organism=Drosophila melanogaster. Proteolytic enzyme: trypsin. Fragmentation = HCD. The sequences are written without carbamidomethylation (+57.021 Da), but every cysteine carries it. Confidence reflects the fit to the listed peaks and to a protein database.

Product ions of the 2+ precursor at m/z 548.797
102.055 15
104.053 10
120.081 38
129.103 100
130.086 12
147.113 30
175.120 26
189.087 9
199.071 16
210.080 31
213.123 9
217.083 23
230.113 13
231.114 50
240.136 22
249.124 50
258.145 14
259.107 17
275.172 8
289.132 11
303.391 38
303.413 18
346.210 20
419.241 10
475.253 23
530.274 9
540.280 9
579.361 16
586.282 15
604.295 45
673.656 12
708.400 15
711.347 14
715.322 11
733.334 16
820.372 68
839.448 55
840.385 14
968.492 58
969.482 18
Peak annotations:
mz,ion
147.11,y1
579.36,y4
708.40,y5
839.45,y6
968.49,y7
258.15,b2
129.10,y1-H2O
130.09,y1-NH3
240.14,b2-H2O
540.28,prec-NH3^2
102.06,imm E
104.05,imm M
Call: KEMELYRK (very high)
Modified residues: none | Elemental formula: C48H81N13O14S | Calculated monoisotopic mass: 1095.5747 Da | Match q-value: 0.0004 | From protein: Mitochondrial transcription factor A, isoform B (TFAM, Q86BR8) | Organism: Drosophila melanogaster | Stretches of unproven order: L5-R7
Likely co-fragmented peptide: EFSEEEAQK, 2+, precursor 548.75. Ions: y2 275.17, y3 346.21, y4 475.25, y5 604.30, y6 733.33, y7 820.37